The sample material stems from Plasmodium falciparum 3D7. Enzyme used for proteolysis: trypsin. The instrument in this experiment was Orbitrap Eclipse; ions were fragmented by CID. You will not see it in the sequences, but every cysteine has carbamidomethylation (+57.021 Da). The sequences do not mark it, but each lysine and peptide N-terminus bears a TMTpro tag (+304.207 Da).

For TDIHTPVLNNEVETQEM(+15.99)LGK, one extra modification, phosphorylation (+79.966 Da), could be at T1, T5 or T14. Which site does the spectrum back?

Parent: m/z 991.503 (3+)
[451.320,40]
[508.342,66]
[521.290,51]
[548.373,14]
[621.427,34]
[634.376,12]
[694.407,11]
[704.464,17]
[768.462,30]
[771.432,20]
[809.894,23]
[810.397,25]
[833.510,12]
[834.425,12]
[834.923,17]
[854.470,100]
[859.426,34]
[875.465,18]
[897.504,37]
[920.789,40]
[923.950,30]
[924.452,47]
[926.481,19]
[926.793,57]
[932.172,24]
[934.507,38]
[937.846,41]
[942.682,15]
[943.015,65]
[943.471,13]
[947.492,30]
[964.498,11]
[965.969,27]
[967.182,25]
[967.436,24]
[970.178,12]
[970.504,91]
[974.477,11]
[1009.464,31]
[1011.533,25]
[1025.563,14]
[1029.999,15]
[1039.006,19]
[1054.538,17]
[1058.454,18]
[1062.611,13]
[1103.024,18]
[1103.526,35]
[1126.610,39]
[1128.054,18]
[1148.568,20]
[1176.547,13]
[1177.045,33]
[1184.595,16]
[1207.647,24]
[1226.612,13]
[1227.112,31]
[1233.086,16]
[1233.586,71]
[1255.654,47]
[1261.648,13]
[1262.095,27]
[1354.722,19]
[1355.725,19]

Take b2 at 521.290, b4 at 771.432 and y18 2+ at 1226.612: this evidence fits T5 and not T1. A modification at T5 accounts for b12 2+ at 859.426, y7 at 1126.610 and y8 at 1255.654, whereas one at T14 does not. TDIHT(+79.97)PVLNNEVETQEM(+15.99)LGK, with T5 as the site.

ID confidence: 99%
Assignments: 451.320 y1, 508.342 y2, 521.290 b2, 621.427 y3, 634.376 b3, 704.464 y4-CH4SO, 768.462 y4, 771.432 b4, 809.894 b11 2+, 810.397 b11 2+ isotope, 833.510 y5-CH4SO, 854.470 b5-H3PO4, 859.426 b12 2+, 897.504 y5, 923.950 b13 2+, 924.452 b13 2+ isotope, 965.969 b14-NH3 2+, 974.477 b14 2+, 1025.563 y6, 1029.999 b15-NH3 2+, 1062.611 y7-CH4SO, 1103.024 b16 2+, 1103.526 b16 2+ isotope, 1126.610 y7, 1148.568 b7, 1176.547 b17 2+, 1177.045 b17 2+ isotope, 1226.612 y18 2+, 1227.112 y18 2+ isotope, 1233.086 b18 2+, 1255.654 y8, 1261.648 b8, 1354.722 y9, 1355.725 y9 isotope